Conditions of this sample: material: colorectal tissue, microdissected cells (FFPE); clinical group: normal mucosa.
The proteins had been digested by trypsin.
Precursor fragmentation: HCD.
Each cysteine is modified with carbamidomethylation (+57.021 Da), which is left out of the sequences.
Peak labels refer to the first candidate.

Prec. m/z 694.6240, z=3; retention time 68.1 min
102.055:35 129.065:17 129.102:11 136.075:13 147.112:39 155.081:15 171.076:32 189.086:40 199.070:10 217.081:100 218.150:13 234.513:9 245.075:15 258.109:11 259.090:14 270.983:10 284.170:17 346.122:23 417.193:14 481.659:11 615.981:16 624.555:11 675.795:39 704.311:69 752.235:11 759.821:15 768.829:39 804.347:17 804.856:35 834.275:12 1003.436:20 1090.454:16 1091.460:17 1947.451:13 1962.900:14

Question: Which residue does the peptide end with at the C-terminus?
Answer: Lysine, written K.

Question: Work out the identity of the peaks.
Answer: 147.112 = y1; 284.170 = y2; 1003.436 = y8; 675.795 = y11 2+; 704.311 = y12 2+; 768.829 = y13 2+; 804.347 = y14 2+; 217.081 = b2; 346.122 = b3; 129.102 = y1-H2O; 759.821 = y13-H2O 2+; 199.070 = b2-H2O; 189.086 = a2; 155.081 = GP internal; 245.075 = DE internal; 258.109 = AEG internal; 259.090 = EE internal; 102.055 = imm. E; 136.075 = imm. Y

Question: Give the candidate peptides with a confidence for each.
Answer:
* TDEEAEGPYSDNEM[Oxidation]LTHK, probability 99%

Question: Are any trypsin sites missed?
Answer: There are none.

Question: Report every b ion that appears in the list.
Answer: b2 and b3.

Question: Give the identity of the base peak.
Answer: Ion b2 is the peak at m/z 217.081: the first 2 residues (TD), charge 1+.